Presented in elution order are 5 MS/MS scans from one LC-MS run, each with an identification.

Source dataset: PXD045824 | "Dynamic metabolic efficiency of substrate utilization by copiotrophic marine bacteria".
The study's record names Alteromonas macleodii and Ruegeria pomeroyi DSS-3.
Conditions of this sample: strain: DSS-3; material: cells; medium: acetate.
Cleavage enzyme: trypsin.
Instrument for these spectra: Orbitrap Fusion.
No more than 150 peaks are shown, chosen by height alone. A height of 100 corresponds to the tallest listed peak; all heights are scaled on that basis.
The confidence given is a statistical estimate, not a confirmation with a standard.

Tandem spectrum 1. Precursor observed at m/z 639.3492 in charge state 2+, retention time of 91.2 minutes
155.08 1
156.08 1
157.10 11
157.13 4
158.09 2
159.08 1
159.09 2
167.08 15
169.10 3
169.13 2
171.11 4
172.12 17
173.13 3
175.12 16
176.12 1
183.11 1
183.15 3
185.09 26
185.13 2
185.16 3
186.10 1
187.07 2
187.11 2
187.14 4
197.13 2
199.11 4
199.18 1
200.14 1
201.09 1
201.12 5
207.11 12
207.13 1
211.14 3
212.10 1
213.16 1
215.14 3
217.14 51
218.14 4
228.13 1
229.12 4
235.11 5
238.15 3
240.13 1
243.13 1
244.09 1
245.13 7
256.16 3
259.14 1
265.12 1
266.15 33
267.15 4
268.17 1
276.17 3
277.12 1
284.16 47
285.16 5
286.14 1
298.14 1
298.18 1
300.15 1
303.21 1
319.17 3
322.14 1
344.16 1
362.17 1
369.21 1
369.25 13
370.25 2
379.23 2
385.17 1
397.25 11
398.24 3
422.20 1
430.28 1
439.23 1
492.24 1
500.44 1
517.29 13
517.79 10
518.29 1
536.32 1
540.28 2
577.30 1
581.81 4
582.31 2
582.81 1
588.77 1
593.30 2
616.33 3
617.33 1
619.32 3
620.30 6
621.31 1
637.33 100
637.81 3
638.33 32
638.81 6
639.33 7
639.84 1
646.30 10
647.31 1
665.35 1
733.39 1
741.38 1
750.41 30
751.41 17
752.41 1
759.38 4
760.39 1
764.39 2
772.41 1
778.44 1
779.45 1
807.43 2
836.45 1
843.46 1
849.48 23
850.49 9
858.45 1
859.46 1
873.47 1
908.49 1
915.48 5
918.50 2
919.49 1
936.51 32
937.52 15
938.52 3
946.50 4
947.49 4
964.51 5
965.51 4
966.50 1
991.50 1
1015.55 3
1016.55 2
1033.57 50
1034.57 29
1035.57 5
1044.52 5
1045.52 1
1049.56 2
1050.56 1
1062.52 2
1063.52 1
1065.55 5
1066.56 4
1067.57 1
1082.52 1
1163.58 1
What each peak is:
175.12  y1+
276.17  y2+
439.23  y3+
540.28  y4+
637.33  y5+
319.17  y5++
750.41  y6+
849.48  y7+
936.51  y8+
1033.57  y9+
517.29  y9++
245.13  b2+
158.09  y1-NH3+
259.14  y2-NH3+
422.20  y3-NH3+
619.32  y5-H2O+
620.30  y5-NH3+
733.39  y6-NH3+
918.50  y8-H2O+
919.49  y8-NH3+
1015.55  y9-H2O+
217.14  a2+
157.10  internal-PS-CO
167.08  internal-PS-H2O
169.10  internal-SV-H2O
171.11  internal-PT-CO
183.15  internal-IP-CO
185.09  internal-PS
185.16  internal-VL-CO
187.11  internal-SV
199.11  internal-PT
211.14  internal-IP
213.16  internal-VL
265.12  internal-TY
266.15  internal-PSV-H2O
284.16  internal-PSV
298.18  internal-IPS
344.16  internal-PTY-H2O
362.17  internal-PTY
397.25  internal-IPSV
176.12  y1+ 13C
186.10  internal-PS 13C
218.14  a2+ 13C
267.15  internal-PSV-H2O 13C
285.16  internal-PSV 13C
398.24  internal-IPSV 13C
517.79  y9++ 13C
518.29  y9++ 13C2
621.31  y5-NH3+ 13C
638.33  y5+ 13C
639.33  y5+ 13C2
751.41  y6+ 13C
752.41  y6+ 13C2
850.49  y7+ 13C
937.52  y8+ 13C
938.52  y8+ 13C2
1016.55  y9-H2O+ 13C
1034.57  y9+ 13C
1035.57  y9+ 13C2
Shortlist:
#1 MIPSVLPTYTR | high
Modifications: none | Chemical formula: C58H96N14O16S | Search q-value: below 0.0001 | Protein match: Acetylornithine aminotransferase (argD, Q5LUU0) | Protein positions: 1-11 | Neutral mass: 1276.684 Da

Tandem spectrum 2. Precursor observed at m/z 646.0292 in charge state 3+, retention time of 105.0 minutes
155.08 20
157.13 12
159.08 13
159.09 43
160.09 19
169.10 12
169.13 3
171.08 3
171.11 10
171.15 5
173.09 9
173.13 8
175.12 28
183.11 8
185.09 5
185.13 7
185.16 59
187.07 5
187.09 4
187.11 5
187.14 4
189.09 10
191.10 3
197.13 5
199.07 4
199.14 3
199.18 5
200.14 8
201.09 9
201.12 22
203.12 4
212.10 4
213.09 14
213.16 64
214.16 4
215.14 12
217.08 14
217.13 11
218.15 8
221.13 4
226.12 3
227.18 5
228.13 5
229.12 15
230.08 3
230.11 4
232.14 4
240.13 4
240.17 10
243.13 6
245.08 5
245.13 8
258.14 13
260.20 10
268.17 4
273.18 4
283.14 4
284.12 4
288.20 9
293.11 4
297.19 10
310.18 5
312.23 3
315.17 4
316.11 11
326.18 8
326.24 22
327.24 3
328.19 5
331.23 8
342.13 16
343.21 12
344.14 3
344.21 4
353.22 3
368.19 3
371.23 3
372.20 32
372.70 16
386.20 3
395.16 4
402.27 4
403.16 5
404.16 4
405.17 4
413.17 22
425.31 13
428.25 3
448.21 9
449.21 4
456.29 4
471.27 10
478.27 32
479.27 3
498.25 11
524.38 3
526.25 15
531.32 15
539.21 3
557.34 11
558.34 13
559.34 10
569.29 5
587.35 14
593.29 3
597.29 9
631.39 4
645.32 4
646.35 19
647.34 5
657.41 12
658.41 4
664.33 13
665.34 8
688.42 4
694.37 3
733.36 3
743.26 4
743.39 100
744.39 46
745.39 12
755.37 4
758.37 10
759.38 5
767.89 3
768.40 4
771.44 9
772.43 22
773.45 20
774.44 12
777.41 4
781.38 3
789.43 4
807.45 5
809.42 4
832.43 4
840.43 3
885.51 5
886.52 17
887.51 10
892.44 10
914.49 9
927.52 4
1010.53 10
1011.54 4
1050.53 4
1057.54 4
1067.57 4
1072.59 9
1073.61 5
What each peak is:
218.15  y2+
331.23  y3+
402.27  y4+
531.32  y5+
743.39  y7+
372.20  y7++
1067.57  y11+
213.16  b2+
326.24  b3+
425.31  b4+
524.38  b5+
200.14  y2-H2O+
201.12  y2-NH3+
185.16  a2+
212.10  internal-GPG
268.17  internal-PGI
310.18  internal-VVE-H2O
312.23  internal-IVV
316.11  internal-DEA
328.19  internal-VVE
342.13  internal-PDE
344.14  internal-VED
413.17  internal-PDEA
526.25  internal-PDEAL
597.29  internal-PDEALA
214.16  b2+ 13C
327.24  b3+ 13C
372.70  y7++ 13C
744.39  y7+ 13C
745.39  y7+ 13C2
Shortlist:
#1 VLIVVEDTGPGIPDEALAK | fairly high
Modifications: none | Chemical formula: C87H146N20O29 | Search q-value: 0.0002 | Protein match: histidine kinase (chvG, Q5LVJ0) | Protein positions: 488-506 | Neutral mass: 1935.066 Da

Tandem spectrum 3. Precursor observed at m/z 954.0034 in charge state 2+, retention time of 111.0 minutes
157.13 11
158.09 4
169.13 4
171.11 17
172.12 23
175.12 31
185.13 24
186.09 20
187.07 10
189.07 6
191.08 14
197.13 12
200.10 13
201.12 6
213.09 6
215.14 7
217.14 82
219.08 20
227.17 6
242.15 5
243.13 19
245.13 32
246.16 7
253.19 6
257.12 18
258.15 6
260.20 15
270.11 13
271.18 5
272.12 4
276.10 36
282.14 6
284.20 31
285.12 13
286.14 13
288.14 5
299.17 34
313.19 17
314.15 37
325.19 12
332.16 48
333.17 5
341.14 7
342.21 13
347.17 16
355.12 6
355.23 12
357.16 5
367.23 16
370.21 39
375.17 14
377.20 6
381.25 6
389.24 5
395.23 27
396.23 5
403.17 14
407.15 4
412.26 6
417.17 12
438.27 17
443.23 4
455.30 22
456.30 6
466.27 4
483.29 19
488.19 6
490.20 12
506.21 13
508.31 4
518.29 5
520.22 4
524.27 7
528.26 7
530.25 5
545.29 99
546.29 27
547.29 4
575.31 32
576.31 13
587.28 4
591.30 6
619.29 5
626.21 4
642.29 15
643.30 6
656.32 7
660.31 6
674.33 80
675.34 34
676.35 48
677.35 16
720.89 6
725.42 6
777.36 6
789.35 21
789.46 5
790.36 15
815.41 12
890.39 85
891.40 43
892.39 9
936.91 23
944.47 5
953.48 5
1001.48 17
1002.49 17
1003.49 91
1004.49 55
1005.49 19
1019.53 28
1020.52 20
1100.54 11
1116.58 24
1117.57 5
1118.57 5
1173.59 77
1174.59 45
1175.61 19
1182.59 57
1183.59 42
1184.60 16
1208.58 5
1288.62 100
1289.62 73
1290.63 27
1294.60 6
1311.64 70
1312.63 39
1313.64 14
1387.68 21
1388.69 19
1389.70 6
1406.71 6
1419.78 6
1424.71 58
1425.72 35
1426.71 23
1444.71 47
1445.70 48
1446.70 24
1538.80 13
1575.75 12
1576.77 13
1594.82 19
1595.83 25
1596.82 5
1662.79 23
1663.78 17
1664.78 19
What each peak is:
260.20  y2+
389.24  y3+
518.29  y4+
575.31  y5+
676.35  y6+
1019.53  y9+
1182.59  y10+
1311.64  y11+
656.32  y11++
1424.71  y12+
1594.82  y14+
185.13  b2+
313.19  b3+
370.21  b4+
483.29  b5+
725.42  b7+
1118.57  b10+
1002.49  y9-NH3+
1294.60  y11-NH3+
1406.71  y12-H2O+
466.27  b5-NH3+
1100.54  b10-H2O+
157.13  a2+
342.21  a4+
455.30  a5+
257.12  internal-AQG
284.20  internal-GLL
299.17  internal-QGL
412.26  internal-QGLL
456.30  a5+ 13C
576.31  y5+ 13C
677.35  y6+ 13C
1183.59  y10+ 13C
1184.60  y10+ 13C2
1312.63  y11+ 13C
1313.64  y11+ 13C2
1425.72  y12+ 13C
1426.71  y12+ 13C2
1595.83  y14+ 13C
Shortlist:
#1 LAQGLLEYETLTGEEIK | high
Modifications: none | Chemical formula: C85H139N19O30 | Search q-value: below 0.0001 | Protein match: ATP-dependent zinc metalloprotease FtsH (ftsH, Q5LNU8) | Protein positions: 575-591 | Neutral mass: 1905.992 Da
Probable co-eluting peptide: MISMGVDGLITDEPAMAR [z=2] - y1+ 175.12, b2+ 245.13, y2+ 246.16, b3+ 332.16, y3+ 377.20, b5+ 520.22, y5+ 545.29, y6+ 674.33, y7+ 789.35, y9+ 1003.49, y11+ 1173.59, y12+ 1288.62, y14+ 1444.71, y15+ 1575.75, y16+ 1662.79

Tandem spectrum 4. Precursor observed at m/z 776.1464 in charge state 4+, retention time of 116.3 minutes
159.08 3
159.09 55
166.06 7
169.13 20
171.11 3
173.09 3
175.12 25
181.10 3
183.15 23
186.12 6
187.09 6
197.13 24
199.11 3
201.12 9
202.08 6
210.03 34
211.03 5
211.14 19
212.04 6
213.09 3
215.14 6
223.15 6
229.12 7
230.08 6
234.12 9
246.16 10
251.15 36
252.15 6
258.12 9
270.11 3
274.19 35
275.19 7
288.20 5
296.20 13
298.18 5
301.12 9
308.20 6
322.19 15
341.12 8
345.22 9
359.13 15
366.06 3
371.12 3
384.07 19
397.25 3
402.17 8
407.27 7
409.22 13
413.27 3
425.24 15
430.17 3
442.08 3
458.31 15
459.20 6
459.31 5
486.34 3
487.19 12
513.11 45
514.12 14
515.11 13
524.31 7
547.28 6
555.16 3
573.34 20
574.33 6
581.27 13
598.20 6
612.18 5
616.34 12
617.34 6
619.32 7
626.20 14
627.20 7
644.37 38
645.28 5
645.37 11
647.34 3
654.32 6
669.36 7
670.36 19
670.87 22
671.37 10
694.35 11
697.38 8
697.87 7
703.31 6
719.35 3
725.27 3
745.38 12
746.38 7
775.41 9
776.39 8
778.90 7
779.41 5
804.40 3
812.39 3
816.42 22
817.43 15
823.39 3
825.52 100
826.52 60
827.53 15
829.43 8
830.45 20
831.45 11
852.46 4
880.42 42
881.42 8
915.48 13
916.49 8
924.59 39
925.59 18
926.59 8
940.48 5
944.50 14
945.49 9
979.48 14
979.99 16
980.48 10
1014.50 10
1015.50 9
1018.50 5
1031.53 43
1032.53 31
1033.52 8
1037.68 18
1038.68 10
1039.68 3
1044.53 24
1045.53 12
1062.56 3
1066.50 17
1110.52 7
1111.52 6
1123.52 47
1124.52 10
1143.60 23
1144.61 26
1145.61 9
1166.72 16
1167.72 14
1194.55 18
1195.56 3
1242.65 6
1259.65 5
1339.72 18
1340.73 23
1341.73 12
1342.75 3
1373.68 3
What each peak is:
175.12  y1+
246.16  y2+
345.22  y3+
458.31  y4+
573.34  y5+
644.37  y6+
830.45  y7+
944.50  y8+
1031.53  y9+
1144.61  y10+
1259.65  y11+
1373.68  y12+
251.15  b2+
322.19  b3+
409.22  b4+
654.32  b7+
812.39  b9+
940.48  b10+
619.32  b13++
697.38  b15++
778.90  b16++
829.43  b17++
979.48  b20++
1014.50  y9-NH3+
223.15  a2+
298.18  internal-PTV
301.12  internal-AND
397.25  internal-PTVV
459.20  internal-SNWA
487.19  internal-NWAD
159.09  Imm-W
252.15  b2+ 13C
459.31  y4+ 13C
697.87  b15++ 13C
779.41  b16++ 13C
831.45  y7+ 13C
979.99  b20++ 13C
1015.50  y9-NH3+ 13C
1032.53  y9+ 13C
1145.61  y10+ 13C
Shortlist:
#1 LHASSGTTGKPTVVGYTANDISNWADLVAR | high
Modifications: none | Chemical formula: C135H213N39O45 | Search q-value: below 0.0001 | Protein match: Phenylacetate-coenzyme A ligase (paaF, Q5LVG0) | Protein positions: 94-123 | Neutral mass: 3100.556 Da

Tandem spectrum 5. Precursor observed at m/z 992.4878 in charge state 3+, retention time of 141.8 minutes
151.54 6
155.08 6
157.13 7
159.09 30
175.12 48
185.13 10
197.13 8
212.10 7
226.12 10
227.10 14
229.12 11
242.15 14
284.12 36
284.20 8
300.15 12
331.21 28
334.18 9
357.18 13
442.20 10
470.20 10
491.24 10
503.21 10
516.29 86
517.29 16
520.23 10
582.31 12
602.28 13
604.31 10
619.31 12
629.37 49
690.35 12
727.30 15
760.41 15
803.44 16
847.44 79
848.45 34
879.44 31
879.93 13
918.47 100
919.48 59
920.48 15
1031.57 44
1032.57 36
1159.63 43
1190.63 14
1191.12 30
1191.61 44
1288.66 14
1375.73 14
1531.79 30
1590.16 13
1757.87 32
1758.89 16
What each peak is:
175.12  y1+
331.21  y3+
516.29  y5+
629.37  y6+
760.41  y7+
847.44  y8+
1031.57  y10+
1159.63  y11+
1288.66  y12+
1531.79  y14+
1757.87  y16+
879.44  y16++
242.15  b2+
357.18  b3+
520.23  b4+
619.31  b5+
690.35  b6+
803.44  b7+
918.47  b8+
503.21  b4-NH3+
602.28  b5-NH3+
157.13  internal-AL-CO
185.13  internal-AL
226.12  internal-QP
227.10  internal-PE
229.12  internal-LD
284.12  internal-PEG
284.20  internal-VAL
300.15  internal-ALD
334.18  internal-YVA
470.20  internal-PEGW
727.30  internal-PEGWEQ
159.09  Imm-W
848.45  y8+ 13C
919.48  b8+ 13C
920.48  b8+ 13C2
1032.57  y10+ 13C
1758.89  y16+ 13C
Shortlist:
#1 QLDYVALDATQPEGWEQLASMLGQGVR | high
Modifications: none | Chemical formula: C130H203N35O43S | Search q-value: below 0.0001 | Protein match: Glucose-6-phosphate 1-dehydrogenase (zwf-1, Q5LRS7) | Protein positions: 87-113 | Neutral mass: 2974.442 Da